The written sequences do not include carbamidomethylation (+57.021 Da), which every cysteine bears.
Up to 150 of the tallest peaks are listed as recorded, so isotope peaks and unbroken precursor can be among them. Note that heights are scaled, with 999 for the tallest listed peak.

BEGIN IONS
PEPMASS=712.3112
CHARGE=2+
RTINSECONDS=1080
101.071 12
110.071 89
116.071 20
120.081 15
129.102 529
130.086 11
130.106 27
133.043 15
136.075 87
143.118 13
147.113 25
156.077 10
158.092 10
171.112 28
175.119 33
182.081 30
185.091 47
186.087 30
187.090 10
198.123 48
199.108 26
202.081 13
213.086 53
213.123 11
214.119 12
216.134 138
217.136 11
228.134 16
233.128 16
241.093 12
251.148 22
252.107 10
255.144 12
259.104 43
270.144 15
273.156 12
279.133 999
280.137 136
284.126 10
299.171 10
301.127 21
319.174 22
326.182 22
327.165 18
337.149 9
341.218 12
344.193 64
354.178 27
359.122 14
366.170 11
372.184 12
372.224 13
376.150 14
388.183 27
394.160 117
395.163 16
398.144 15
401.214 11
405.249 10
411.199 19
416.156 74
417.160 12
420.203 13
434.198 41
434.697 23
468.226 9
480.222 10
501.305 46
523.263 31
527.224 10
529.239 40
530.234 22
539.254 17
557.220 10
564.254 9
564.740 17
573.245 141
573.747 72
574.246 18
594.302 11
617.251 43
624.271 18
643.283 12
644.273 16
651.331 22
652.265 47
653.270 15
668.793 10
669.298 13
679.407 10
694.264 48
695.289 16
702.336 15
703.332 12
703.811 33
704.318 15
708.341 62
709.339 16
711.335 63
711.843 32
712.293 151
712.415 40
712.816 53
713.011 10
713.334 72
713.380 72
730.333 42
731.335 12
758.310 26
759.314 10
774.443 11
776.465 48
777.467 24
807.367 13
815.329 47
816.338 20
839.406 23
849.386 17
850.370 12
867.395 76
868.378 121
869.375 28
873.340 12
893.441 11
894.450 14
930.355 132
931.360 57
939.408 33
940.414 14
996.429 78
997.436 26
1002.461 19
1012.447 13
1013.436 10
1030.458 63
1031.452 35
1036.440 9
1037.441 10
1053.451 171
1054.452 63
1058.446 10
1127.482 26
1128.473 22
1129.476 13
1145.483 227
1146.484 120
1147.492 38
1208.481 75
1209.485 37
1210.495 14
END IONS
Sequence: SKGDNDLHYDPY
How sure: almost certain, 99%
Not ruled out: none
Modifications: none
Formula: C62H86N16O23
Monoisotopic mass: 1422.6052 Da
Precursor error: +1.9 ppm
Intensity explained: 50%
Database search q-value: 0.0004
Taxon: Arabidopsis thaliana
Order not shown by the fragments: N5-D6
Annotation:
110.071 → imm H
136.075 → imm Y
182.081 → y1
185.091 → int. DP-CO
198.123 → b2-H2O
199.108 → b2-NH3
213.086 → int. DP
216.134 → b2
217.136 → b2 isotope
251.148 → int. LH
255.144 → b3-H2O
273.156 → b3
279.133 → y2
280.137 → y2 isotope
301.127 → int. HY
376.150 → y3-H2O
388.183 → b4
394.160 → y3
395.163 → y3 isotope
416.156 → int. HYD
417.160 → int. HYD isotope
434.198 → b8²⁺
434.697 → b8²⁺ isotope
480.222 → int. NDLH
529.239 → int. DLHY
557.220 → y4
573.245 → b10²⁺
573.747 → b10²⁺ isotope
574.246 → b10²⁺ 2nd isotope
617.251 → b6
668.793 → y11²⁺
669.298 → y11²⁺ isotope
702.336 → a7
730.333 → b7
731.335 → b7 isotope
807.367 → y6
849.386 → b8-H2O
850.370 → b8-NH3
867.395 → b8
1002.461 → a9
1012.447 → b9-H2O
1013.436 → b9-NH3
1030.458 → b9
1036.440 → y8
1037.441 → y8 isotope
1127.482 → b10-H2O
1145.483 → b10
1146.484 → b10 isotope
1147.492 → b10 2nd isotope
1208.481 → y10
1209.485 → y10 isotope
1210.495 → y10 2nd isotope

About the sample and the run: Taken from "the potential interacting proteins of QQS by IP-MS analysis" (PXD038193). In terms of species, the sample is from Arabidopsis thaliana. The sample: material: anthers; time: flower stage 12-15; genotype: QQS overexpression (35S:QQS-GFP); extract: anti-GFP immunoprecipitation. Digestion of the proteins employed trypsin. Tandem mass spectra were obtained on LTQ by means of HCD fragmentation.